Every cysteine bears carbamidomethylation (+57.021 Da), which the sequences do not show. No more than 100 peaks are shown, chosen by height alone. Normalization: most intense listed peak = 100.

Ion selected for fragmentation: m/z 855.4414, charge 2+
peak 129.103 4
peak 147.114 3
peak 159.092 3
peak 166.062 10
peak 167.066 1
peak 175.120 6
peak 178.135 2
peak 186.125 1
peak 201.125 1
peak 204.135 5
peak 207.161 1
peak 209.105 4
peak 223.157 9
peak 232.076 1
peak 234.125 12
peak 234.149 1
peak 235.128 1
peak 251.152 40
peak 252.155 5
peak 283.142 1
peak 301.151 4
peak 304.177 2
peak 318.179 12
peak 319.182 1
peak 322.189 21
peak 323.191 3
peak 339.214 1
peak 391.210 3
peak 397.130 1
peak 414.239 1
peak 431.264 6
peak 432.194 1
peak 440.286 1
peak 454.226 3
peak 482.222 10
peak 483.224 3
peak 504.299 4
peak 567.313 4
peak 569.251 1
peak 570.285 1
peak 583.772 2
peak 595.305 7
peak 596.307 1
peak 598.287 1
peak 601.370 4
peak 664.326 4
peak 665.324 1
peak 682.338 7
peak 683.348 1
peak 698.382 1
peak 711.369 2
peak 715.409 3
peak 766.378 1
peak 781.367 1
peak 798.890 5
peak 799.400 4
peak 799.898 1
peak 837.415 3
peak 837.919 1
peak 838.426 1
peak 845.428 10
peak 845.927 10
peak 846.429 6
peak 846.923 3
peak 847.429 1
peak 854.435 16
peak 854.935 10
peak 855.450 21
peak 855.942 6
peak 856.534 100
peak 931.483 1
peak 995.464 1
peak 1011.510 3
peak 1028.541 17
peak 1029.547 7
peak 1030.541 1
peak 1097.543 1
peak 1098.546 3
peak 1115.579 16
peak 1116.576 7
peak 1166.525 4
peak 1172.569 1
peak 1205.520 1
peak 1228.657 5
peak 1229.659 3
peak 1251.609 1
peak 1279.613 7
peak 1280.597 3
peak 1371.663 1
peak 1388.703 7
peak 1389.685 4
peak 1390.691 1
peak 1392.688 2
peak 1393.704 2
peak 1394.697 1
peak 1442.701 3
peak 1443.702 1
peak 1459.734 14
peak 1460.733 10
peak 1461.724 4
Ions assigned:
* 147.114 = y1
* 204.135 = y2
* 318.179 = y3
* 431.264 = y4
* 601.370 = y6
* 715.409 = y7
* 931.483 = y9
* 1028.541 = y10
* 1115.579 = y11
* 1228.657 = y12
* 1388.703 = y13
* 1459.734 = y14
* 798.890 = y15²⁺
* 251.152 = b2
* 322.189 = b3
* 482.222 = b4
* 595.305 = b5
* 682.338 = b6
* 995.464 = b9
* 1166.525 = b11
* 583.772 = b11²⁺
* 1279.613 = b12
* 1392.688 = b13
* 129.103 = y1-H2O
* 186.125 = y2-H2O
* 301.151 = y3-NH3
* 414.239 = y4-NH3
* 698.382 = y7-NH3
* 1011.510 = y10-NH3
* 1097.543 = y11-H2O
* 1098.546 = y11-NH3
* 1371.663 = y13-NH3
* 1442.701 = y14-NH3
* 304.177 = b3-H2O
* 664.326 = b6-H2O
* 223.157 = a2
* 454.226 = a4
* 567.313 = a5
* 201.125 = internal IS
* 209.105 = internal HA
* 232.076 = internal AC
* 432.194 = internal ACIS
* 598.287 = internal PSENGL
* 252.155 = b2 M+1
* 319.182 = y3 M+1
* 323.191 = b3 M+1
* 483.224 = b4 M+1
* 596.307 = b5 M+1
* 665.324 = b6-H2O M+1
* 1029.547 = y10 M+1
* 1116.576 = y11 M+1
* 1229.659 = y12 M+1
* 1443.702 = y14-NH3 M+1
* 1460.733 = y14 M+1
* 1461.724 = y14 M+2
Candidate: LHACISPSENGLINGK (0.99)
Elemental formula: C72H120N22O24S
Calculated monoisotopic mass: 1708.8567 Da
Precursor mass error: +6.8 ppm
Explained intensity: 53%
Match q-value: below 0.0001
Neutral mass: 1708.868 Da

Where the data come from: Sample source (organism): Arabidopsis thaliana. Conditions of this sample: strain: Col-0; genotype: wild type; material: seedlings (cotyledons); treatment: lincomycin; time: 6 days after sowing; extract: soluble protein fraction. Peptides were produced with trypsin as the protease. Instrument: Q Exactive.